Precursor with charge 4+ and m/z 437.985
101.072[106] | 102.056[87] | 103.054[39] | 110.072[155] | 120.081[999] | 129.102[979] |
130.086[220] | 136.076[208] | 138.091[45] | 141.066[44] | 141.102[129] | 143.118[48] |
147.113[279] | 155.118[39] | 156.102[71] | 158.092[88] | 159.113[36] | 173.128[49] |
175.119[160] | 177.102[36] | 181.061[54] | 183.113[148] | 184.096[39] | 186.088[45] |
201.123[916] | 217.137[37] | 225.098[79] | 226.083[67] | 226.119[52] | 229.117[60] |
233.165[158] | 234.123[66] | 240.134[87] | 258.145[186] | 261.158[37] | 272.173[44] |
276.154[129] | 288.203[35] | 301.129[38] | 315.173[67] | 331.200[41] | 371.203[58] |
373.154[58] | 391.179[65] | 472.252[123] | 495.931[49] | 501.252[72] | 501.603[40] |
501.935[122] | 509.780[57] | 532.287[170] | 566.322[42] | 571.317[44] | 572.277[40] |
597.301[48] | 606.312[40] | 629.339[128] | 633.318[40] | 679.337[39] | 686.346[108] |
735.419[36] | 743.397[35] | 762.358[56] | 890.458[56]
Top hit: DLQNFLKKENKN(deam)EK [98%]
Modifications: deamidation on N12 | Molecular formula: C76H125N21O26 | Share of listed intensity explained: 58% | Cleavages seen: 9 of 13 | Protein's organism: Homo sapiens | Observed mass: 1747.911 Da
Ion assignments:
120.081	immonium F
129.102	y1-H2O
201.123	a2
147.113	y1
130.086	y1-NH3
258.145	y2-H2O
233.165	internal FL-CO
276.154	y2
101.072	immonium Q
102.056	immonium E
391.179	y3
229.117	b2
509.780	y8++
762.358	y6
890.458	y7
566.322	y9++
633.318	y5
261.158	internal FL

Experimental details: Derived from Homo sapiens. Digestion: trypsin. Tandem mass spectra were obtained by HCD.